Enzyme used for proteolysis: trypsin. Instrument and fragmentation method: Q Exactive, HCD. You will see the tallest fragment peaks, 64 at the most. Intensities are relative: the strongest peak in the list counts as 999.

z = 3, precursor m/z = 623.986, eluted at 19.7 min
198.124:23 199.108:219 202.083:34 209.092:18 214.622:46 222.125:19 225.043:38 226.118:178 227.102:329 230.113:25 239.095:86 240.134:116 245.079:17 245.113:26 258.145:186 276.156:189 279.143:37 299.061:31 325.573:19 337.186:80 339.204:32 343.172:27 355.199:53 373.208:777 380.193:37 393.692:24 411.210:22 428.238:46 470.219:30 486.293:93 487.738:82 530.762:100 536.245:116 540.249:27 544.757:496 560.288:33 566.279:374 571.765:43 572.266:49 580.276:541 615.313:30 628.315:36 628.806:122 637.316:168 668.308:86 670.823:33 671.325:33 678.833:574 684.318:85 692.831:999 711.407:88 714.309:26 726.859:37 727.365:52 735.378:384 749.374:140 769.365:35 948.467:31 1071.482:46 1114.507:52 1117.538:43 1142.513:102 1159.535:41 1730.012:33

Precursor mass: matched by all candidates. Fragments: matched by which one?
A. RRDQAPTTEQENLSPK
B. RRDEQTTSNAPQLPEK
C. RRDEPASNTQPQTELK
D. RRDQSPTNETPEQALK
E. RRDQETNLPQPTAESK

Candidate B: RRDEQTTSNAPQLPEK.

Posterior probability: 99%
Identified fragments:
198.124 → int. PQ-CO
199.108 → int. PE-CO
202.083 → int. SN
209.092 → int. PE-H2O
214.622 → b3 2+
226.118 → int. PQ
227.102 → int. PE
230.113 → int. QT
258.145 → y2-H2O
276.156 → y2
279.143 → b4 2+
339.204 → int. PQL
343.172 → b5 2+
355.199 → y3-H2O
373.208 → y3
393.692 → b6 2+
411.210 → b3-NH3
428.238 → b3
486.293 → y4
487.738 → b8 2+
536.245 → b9-NH3 2+
540.249 → b4-NH3
544.757 → b9 2+
571.765 → b10-NH3 2+
572.266 → b10-NH3 2+ isotope
580.276 → b10 2+
628.806 → b11 2+
668.308 → b5-NH3
684.318 → b12-NH3 2+
692.831 → b12 2+
711.407 → y6
749.374 → b13 2+
769.365 → b6-NH3
1071.482 → b9-NH3
1142.513 → b10-NH3
1159.535 → b10